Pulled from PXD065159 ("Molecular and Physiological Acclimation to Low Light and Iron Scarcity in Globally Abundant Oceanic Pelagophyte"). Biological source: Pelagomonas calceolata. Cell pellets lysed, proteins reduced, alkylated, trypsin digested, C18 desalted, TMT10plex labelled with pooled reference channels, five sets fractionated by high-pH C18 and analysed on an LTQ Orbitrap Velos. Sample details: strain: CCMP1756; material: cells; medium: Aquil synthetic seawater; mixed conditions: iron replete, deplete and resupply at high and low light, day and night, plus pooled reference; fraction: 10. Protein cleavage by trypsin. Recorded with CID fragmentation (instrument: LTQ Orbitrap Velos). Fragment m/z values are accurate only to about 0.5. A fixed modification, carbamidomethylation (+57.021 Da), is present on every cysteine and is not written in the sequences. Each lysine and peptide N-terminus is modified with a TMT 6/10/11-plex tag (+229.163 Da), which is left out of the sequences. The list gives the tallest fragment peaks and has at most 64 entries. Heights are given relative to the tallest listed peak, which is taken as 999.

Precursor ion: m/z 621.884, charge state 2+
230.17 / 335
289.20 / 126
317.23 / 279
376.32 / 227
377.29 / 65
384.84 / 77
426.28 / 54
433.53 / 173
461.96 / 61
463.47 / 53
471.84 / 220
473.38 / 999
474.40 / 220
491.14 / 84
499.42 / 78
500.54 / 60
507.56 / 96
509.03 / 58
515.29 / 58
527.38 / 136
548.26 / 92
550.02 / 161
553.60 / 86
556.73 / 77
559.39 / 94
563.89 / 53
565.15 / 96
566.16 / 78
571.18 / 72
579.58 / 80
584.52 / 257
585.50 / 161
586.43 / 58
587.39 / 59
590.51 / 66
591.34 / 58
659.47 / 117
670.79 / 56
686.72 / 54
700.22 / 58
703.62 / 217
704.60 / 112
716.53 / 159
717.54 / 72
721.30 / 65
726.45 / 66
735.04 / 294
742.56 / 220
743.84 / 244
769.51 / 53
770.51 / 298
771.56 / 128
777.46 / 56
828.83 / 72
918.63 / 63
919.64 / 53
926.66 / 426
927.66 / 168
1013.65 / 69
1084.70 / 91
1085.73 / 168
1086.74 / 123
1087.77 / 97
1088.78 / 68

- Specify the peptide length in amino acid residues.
  Its length is 7 residues.

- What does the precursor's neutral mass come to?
  Result 1241.753 Da; calc: (m/z − 1.00728) × 2.

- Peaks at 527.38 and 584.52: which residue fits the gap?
  The gap equals 57.14 and corresponds to glycine (G), which has a residue mass of 57.02.

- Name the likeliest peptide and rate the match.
  SPLGWPK (0.95)

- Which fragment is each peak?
  376.32  y1
473.38  y2
659.47  y3
716.53  y4
926.66  y6
317.23  b1
527.38  b3
584.52  b4
770.51  b5
289.20  a1
499.42  a3
377.29  y1 M+1
474.40  y2 M+1
717.54  y4 M+1
771.56  b5 M+1
927.66  y6 M+1

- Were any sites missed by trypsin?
  The peptide contains none.

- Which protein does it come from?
  B9 domain-containing protein 2 (PECAL_3P18770, A0A8J2SQD2), residues 138 to 144.

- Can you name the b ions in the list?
  b1, b3, b4 and b5.